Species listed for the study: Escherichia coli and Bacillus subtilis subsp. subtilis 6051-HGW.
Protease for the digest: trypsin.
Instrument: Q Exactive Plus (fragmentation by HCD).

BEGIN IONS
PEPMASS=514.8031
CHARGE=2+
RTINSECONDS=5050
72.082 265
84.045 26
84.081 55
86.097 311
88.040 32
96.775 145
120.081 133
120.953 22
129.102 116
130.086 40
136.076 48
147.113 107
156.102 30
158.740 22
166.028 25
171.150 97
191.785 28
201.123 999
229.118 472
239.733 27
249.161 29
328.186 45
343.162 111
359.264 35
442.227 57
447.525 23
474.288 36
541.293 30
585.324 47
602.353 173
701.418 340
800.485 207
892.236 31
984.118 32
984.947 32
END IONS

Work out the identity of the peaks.
147.113 is y_1 | 359.264 is y_3 | 474.288 is y_4 | 602.353 is y_5 | 701.418 is y_6 | 800.485 is y_7 | 229.118 is b_2 | 328.186 is b_3 | 129.102 is y_1-H2O | 130.086 is y_1-NH3 | 585.324 is y_5-NH3 | 88.040 is a_1 | 201.123 is a_2 | 343.162 is int(VQD) | 442.227 is int(VVQD) | 72.082 is imm(V) | 84.045 is imm(Q-NH3) | 84.081 is imm(K-NH3) | 86.097 is imm(L/I)

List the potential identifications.
DLVVQDVLK [99%]

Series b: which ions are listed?
b2 and b3.

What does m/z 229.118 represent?
m/z 229.118 is due to b_2, that is, the first 2 residues (DL), charge 1+.

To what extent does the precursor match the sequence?
The m/z should be 514.8030 in theory, so the error is +0.3 ppm.